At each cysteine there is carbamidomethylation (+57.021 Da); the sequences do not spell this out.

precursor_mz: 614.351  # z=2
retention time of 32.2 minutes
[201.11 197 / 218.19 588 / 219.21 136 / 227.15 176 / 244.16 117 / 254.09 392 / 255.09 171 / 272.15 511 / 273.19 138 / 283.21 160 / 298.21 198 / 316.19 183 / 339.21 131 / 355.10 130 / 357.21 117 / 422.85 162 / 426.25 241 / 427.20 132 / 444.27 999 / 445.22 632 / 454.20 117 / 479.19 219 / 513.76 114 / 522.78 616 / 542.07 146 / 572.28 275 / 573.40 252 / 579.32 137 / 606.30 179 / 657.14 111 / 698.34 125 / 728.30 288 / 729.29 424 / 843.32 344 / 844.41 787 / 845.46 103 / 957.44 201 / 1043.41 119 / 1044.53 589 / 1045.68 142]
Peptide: RDIDRIGINR - good
Mods: none
Molecular formula: C50H90N20O16
Monoisotopic mass: 1226.6844 Da
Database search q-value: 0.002
Protein match: ATP-dependent DNA helicase PcrA (pcrA, O34580)
Protein positions: 102-111
Measured neutral mass: 1226.687 Da
Stretches of unproven order: R1-D2, I6-R10
Peak assignments: 244.16 [a2]; 254.09 [b2-18]; 272.15 [b2]; 357.21 [a3]; 572.28 [y5]; 728.30 [y6]; 843.32 [y7]

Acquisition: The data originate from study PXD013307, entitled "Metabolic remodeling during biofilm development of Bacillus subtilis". The sample was taken from Bacillus subtilis subsp. subtilis NCIB 3610 = ATCC 6051 = DSM 10. Sample details: strain: NCIB 3610; material: pellicle biofilm cells; time: 28 h. For digestion, trypsin was used. The spectra were recorded with HCD fragmentation. Fragment m/z values are accurate only to about 0.5.